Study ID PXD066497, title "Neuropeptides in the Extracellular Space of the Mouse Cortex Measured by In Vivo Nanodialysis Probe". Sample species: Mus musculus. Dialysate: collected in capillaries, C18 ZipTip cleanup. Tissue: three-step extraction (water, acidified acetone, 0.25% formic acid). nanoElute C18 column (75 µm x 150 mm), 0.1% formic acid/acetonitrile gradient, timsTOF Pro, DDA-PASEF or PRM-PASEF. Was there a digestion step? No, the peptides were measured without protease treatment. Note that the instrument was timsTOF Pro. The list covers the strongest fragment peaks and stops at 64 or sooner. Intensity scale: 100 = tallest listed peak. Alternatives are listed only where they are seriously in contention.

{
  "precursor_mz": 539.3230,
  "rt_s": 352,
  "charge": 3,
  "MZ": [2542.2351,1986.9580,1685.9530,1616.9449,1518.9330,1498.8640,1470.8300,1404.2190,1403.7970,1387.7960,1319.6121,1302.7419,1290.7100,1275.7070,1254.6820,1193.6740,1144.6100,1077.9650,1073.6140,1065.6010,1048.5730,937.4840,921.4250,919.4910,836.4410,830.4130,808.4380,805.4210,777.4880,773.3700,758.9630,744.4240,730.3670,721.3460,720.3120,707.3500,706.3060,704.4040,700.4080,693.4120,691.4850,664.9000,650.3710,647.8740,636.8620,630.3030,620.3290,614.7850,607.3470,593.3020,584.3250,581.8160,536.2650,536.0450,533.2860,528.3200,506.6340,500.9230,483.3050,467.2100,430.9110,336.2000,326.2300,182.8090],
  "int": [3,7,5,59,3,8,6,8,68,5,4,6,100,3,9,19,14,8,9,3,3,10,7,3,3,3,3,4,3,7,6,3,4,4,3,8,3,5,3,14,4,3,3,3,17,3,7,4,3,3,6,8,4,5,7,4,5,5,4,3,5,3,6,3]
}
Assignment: VLLPKKTESHHKAK
Match probability: 99%
Molecular formula: C73H126N22O19
Calculated mass: 1614.9570 Da
Matched intensity: 48%
Bond coverage: 8 of 13
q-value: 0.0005
Measured neutral mass: 1614.947 Da
What each peak is: 1290.7100 y11; 1403.7970 y12; 1193.6740 y10; 636.8620 y11-H2O 2+; 693.4120 y12-H2O 2+; 937.4840 y8; 1498.8640 y13-H2O; 533.2860 y9 2+; 758.9630 y13 2+; 430.9110 y11 3+; 483.3050 y4; 919.4910 y8-H2O; 1065.6010 y9; 836.4410 y7; 1048.5730 y9-NH3